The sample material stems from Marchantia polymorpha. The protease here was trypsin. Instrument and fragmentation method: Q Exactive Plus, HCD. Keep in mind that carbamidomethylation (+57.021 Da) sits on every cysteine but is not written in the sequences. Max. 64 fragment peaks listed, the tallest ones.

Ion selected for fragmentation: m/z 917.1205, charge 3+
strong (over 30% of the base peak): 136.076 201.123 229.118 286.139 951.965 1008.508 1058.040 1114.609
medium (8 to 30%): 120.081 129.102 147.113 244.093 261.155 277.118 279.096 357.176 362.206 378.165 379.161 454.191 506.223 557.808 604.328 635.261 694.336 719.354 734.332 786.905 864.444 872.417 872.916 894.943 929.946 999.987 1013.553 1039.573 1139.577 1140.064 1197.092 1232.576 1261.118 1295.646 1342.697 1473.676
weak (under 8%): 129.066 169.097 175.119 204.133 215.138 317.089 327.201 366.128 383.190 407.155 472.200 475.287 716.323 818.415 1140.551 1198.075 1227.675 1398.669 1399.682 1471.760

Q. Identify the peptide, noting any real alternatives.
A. DIGADYVLNSETEDIPAKVDEITGGK
Conf.: almost certain

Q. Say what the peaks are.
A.
* 129.066 = internal GA
* 129.102 = y1-H2O+
* 136.076 = imm(Y)
* 147.113 = y1+
* 169.097 = internal PA
* 201.123 = a2+
* 204.133 = y2+
* 215.138 = internal IT
* 229.118 = b2+
* 244.093 = internal GAD
* 261.155 = y3+
* 279.096 = internal DY
* 286.139 = b3+
* 327.201 = internal VLN
* 357.176 = b4+
* 362.206 = y4+
* 378.165 = internal DYV
* 407.155 = internal GADY
* 454.191 = b5-H2O+
* 472.200 = b5+
* 475.287 = y5+
* 557.808 = y11++
* 604.328 = y6+
* 635.261 = b6+
* 716.323 = b7-H2O+
* 719.354 = y7+
* 734.332 = b7+
* 786.905 = y15++
* 818.415 = y8+
* 894.943 = y17++
* 951.965 = y18++
* 999.987 = y19-NH3++
* 1008.508 = y19++
* 1058.040 = y20++
* 1114.609 = y11+
* 1139.577 = y21++
* 1197.092 = y22++
* 1261.118 = y24++
* 1471.760 = y14+

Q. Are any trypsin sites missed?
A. The enzyme failed to cut after K18, giving a count of 1.

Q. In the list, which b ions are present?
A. b2, b3, b4, b5, b6 and b7.